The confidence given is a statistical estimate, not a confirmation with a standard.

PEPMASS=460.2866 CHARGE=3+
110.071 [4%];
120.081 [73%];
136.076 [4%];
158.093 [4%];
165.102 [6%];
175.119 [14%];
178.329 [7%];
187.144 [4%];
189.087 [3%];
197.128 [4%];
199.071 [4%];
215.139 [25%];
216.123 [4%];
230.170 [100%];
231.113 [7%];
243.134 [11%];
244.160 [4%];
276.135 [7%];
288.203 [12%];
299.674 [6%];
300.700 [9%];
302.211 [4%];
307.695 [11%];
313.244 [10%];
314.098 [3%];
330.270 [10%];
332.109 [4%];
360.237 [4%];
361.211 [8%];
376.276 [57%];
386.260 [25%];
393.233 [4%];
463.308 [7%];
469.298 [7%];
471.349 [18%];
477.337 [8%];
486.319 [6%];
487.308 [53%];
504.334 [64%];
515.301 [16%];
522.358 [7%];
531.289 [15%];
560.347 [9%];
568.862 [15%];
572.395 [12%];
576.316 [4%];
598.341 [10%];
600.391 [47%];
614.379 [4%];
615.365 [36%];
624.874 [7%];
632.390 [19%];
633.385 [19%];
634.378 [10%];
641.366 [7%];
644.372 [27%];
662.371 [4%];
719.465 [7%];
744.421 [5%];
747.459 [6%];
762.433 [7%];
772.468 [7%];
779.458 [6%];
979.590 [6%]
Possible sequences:
1. LEK[TMT6plex]FQQK[TMT6plex] [0.99]
Elemental formula: C58[13C]8H109N13[15N]2O16; Monoisotopic mass: 1377.8386 Da; Precursor mass error: -0.4 ppm; Bonds covered: 6 of 6; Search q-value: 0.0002; Protein: Valine--tRNA ligase (VARS1, P26640); Location: 244-250; Taxon: Homo sapiens; Precursor neutral mass: 1377.838 Da; Residues whose order the peaks leave open: none
Annotated peaks: 120.081 Imm-F; 215.139 a2; 230.170 cleaved tag; 243.134 b2; 244.160 y2-NH3^2; 276.135 internal FQ; 300.700 b3^2; 376.276 y1; 486.319 y2-H2O; 487.308 y2-NH3; 504.334 y2; 560.347 y5-NH3^2; 568.862 y5^2; 572.395 a3; 600.391 b3; 614.379 y3-H2O; 615.365 y3-NH3; 624.874 y6-NH3^2; 632.390 y3; 633.385 y6^2; 634.378 internal EK[TMT6plex]F; 719.465 a4; 747.459 b4; 762.433 y4-NH3; 779.458 y4

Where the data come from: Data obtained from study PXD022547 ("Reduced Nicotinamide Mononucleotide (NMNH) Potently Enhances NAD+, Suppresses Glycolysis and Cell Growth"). Material from Homo sapiens was analysed. Recorded for this sample: material: cultured cells. The proteins had been digested by trypsin. Fragment spectra were generated by HCD and measured on Orbitrap Fusion Lumos.